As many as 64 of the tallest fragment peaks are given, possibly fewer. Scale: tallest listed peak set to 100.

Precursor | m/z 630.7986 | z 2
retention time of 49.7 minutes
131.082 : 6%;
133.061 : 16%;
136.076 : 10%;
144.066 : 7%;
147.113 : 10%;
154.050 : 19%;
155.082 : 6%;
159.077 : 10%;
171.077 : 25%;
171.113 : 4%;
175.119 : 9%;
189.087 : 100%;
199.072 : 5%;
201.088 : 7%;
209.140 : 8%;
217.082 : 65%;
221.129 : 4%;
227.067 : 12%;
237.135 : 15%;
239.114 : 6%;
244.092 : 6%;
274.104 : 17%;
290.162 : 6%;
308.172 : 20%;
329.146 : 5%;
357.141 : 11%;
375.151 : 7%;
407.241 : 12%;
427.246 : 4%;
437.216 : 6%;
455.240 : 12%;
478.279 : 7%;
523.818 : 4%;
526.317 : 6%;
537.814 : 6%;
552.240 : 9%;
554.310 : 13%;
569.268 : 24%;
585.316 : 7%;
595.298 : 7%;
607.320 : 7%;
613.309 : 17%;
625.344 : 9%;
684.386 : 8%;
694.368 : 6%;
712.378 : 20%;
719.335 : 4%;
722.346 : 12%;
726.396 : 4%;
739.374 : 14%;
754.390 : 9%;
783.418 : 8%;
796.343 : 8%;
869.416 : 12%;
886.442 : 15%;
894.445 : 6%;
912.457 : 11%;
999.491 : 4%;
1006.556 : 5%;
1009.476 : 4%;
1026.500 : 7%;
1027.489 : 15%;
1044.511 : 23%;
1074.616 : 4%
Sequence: SEGTFGIHVAEN
Estimated probability: 0.99
Runners-up: nothing close
Modifications: none
Chemical formula: C54H81N15O20
Precursor mass error: +3.5 ppm
Backbone bonds with an ion: 7 of 11
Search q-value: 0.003
Taxon: Homo sapiens
Observed mass: 1259.583 Da
Cleavage: one end was not made by the enzyme
Interpreted peaks:
- internal-GT-CO, 131.082
- y_1, 133.061
- internal-GT, 159.077
- internal-GI, 171.113
- a_2, 189.087
- b_2-H2O, 199.072
- internal-AE, 201.088
- internal-HV-CO, 209.140
- b_2, 217.082
- internal-HV, 237.135
- y_2-H2O, 244.092
- b_3, 274.104
- internal-GIH, 308.172
- b_4-H2O, 357.141
- b_4, 375.151
- internal-GIHV, 407.241
- internal-HVAE, 437.216
- internal-FGIH, 455.240
- y_5-NH3, 552.240
- y_5, 569.268
- y_7-NH3, 722.346
- y_7, 739.374
- y_8-NH3, 869.416
- y_8, 886.442
- b_10, 999.491
- y_10-H2O, 1026.500
- y_10-NH3, 1027.489
- y_10, 1044.511

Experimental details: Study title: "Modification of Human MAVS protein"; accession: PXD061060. In terms of species, the sample is from Homo sapiens. Conditions of this sample: strain: HEK293; material: immunoprecipitated MAVS protein gel band; genotype: MAVS overexpression (plasmid transfection); time: 24 h after transfection; extract: MAVS immunoprecipitation, in-gel trypsin digest. Protease: trypsin. Fragment spectra were generated by HCD and measured on Orbitrap Exploris 480.